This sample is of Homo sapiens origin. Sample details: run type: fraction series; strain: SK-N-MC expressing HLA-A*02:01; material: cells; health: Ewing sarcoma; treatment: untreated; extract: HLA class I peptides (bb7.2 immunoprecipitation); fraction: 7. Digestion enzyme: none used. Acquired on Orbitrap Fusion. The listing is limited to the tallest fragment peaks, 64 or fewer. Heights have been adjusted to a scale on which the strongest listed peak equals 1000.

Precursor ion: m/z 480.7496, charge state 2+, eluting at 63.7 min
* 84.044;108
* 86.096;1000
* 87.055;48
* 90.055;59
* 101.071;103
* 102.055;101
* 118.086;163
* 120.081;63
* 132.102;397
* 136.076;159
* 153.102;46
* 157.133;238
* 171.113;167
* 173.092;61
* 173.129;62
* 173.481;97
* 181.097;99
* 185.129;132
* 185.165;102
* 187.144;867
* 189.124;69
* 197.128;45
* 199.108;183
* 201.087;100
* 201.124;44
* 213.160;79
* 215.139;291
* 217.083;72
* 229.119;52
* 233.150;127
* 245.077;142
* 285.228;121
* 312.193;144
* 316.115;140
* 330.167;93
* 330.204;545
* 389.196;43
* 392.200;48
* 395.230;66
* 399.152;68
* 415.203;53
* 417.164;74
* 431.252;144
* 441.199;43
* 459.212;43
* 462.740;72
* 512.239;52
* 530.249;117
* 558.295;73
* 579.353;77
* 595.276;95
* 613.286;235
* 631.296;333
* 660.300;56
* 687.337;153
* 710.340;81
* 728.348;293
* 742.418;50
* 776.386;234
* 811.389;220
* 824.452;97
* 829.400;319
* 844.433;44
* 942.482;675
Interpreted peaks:
- imm L/I, 86.10
- a2, 187.14
- y3, 330.20
- y1, 132.10
- b6, 631.30
- b8, 829.40
- b7, 728.35
- b2, 215.14
- b6-H2O, 613.29
- b8-H2O, 811.39
- int TP, 199.11
- int TP-CO, 171.11
- y4, 431.25
- y3-H2O, 312.19
- int DE, 245.08
- int DEA, 316.12
- y2, 233.15
- b5, 530.25
- imm E-H2O, 84.04
- imm E, 102.06
- int EA, 201.09
- int TP-H2O, 181.10
- b3, 330.17
- b7-H2O, 710.34
- int DEAT, 417.16
- int DE-CO, 217.08
- int AT, 173.09
- b5-H2O, 512.24
- int LD, 229.12
- b2-H2O, 197.13
- int LD-CO, 201.12
- b4-H2O, 441.20
- b4, 459.21
Interpretation: TLDEATPTL
Probability: 0.99
Could also be: nothing close
PTMs: none; Molecular formula: C41H69N9O17; Precursor error: +3.6 ppm; Cleavages seen: 7 of 8; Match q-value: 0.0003; Source protein: TGF-beta-activated kinase 1 and MAP3K7-binding protein 1 (TAB1, Q15750); Position in protein: 426-434; Species: Homo sapiens; Observed mass: 959.485 Da